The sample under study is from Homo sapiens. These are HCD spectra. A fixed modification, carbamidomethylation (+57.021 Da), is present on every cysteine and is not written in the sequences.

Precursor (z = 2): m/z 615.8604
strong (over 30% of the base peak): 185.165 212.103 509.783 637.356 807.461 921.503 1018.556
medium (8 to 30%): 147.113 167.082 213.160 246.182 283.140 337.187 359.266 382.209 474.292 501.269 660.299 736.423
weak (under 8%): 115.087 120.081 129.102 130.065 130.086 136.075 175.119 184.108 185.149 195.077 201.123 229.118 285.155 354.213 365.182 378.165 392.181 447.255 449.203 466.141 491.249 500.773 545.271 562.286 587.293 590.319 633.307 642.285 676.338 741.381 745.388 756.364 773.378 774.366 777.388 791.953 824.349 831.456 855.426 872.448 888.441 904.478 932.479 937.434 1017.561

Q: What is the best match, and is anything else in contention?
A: LVPNAVYDIVK
How sure: firm

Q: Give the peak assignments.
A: {"y1": 147.113, "y2": 246.182, "y3": 359.266, "y4": 474.292, "y5": 637.356, "y6": 736.423, "y7": 807.461, "y8": 921.503, "y9": 1018.556, "y9(2+)": 509.783, "b2": 213.160, "b8": 872.448, "y1-H2O": 129.102, "y1-NH3": 130.086, "y8-NH3": 904.478, "y9-H2O(2+)": 500.773, "y9-NH3(2+)": 501.269, "b8-NH3": 855.426, "a2": 185.165, "PN-CO internal": 184.108, "DI-CO internal": 201.123, "PN internal": 212.103, "DI internal": 229.118, "PNA internal": 283.140, "NAV internal": 285.155, "VYD internal": 378.165, "VPNA internal": 382.209, "YDI internal": 392.181, "AVYD internal": 449.203, "VYDI internal": 491.249, "PNAVY internal": 545.271, "PNAVYD internal": 660.299, "Y immonium": 136.075}

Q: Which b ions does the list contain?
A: b2 and b8.